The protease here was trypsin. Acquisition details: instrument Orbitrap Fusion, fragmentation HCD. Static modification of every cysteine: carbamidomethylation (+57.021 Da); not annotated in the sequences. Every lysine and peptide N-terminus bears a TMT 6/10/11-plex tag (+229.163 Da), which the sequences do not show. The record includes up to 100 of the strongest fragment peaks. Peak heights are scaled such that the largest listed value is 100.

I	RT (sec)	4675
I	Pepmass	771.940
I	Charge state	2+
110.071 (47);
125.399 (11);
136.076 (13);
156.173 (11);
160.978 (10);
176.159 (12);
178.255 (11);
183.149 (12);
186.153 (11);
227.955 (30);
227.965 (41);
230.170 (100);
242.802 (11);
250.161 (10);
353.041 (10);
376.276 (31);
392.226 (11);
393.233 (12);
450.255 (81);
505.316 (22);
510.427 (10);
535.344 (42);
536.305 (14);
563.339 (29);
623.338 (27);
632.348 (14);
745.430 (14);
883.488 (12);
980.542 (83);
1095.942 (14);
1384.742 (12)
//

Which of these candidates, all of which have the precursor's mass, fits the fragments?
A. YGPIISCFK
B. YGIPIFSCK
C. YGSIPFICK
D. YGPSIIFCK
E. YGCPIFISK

Which one? B, YGIPIFSCK. b and y ions with a match: 4 for A, 8 for B, 4 for C, 4 for D and 3 for E.

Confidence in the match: confident
Matched peaks:
  136.076 imm. Y
  230.170 cleaved tag
  376.276 y1
  393.233 b1
  450.255 b2
  535.344 a3
  536.305 y2
  563.339 b3
  623.338 y3
  883.488 y5
  980.542 y6